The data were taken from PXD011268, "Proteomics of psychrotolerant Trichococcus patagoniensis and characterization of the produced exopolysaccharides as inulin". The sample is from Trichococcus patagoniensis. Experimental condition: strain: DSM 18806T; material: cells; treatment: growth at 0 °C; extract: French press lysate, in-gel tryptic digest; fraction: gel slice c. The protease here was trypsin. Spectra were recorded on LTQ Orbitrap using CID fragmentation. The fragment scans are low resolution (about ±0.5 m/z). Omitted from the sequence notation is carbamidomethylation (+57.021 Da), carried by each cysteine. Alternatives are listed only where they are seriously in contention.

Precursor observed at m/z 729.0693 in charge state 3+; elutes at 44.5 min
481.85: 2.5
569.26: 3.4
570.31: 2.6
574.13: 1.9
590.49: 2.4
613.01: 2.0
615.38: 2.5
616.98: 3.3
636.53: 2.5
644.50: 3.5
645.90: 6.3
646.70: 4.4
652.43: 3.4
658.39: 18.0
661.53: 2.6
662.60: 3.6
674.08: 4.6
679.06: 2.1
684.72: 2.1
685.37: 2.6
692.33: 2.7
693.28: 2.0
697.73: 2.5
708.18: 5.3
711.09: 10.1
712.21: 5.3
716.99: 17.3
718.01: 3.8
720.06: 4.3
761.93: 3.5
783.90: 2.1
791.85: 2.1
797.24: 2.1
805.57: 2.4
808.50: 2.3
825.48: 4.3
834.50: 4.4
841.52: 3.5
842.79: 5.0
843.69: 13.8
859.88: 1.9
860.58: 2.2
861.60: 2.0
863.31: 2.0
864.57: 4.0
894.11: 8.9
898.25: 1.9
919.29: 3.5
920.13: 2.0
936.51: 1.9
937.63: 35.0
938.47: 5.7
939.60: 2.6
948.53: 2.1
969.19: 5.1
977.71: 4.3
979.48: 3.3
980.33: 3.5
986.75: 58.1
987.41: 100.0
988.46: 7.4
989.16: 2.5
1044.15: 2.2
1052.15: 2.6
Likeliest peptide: VIVSTYQAVSGAGLHALEELK (near certain)
Formula: C98H161N25O31 | Mass error: +3.2 ppm | Intensity explained: 40% | Source protein: Aspartate-semialdehyde dehydrogenase (asd, A0A2T5IRF1) | Residues: 151-171 | Stretches of unproven order: V1-I2, Y6-K21
Fragment assignments: 843.69 y16 2+, 894.11 y17 2+, 937.63 y18 2+, 987.41 y19 2+, 658.39 y19 3+